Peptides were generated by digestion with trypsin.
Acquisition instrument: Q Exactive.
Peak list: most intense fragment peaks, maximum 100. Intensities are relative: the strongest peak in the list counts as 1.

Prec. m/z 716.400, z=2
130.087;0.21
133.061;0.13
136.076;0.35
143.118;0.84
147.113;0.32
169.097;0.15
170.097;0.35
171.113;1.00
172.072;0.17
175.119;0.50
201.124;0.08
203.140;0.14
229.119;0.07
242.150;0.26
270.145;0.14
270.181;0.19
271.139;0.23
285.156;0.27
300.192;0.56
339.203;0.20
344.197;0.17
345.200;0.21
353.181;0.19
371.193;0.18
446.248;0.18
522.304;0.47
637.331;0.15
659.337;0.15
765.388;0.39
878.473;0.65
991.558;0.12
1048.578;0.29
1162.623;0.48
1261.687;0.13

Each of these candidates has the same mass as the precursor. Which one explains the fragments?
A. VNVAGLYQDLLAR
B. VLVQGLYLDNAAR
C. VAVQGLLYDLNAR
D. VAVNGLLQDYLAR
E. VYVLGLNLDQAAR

Answer: D

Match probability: 99%
Assigned peaks: b(2) at 171.113 | a(2) at 143.118 | y(7) at 878.473 | y(1) at 175.119 | y(10) at 1162.623 | y(4) at 522.304 | y(6) at 765.388 | imm(Y) at 136.076 | y(9) at 1048.578 | internal AVN at 285.156 | internal LQ at 242.150 | internal VNG at 271.139 | b(3) at 270.181 | internal NG at 172.072 | y(5) at 637.331 | y(11) at 1261.687 | y(8) at 991.558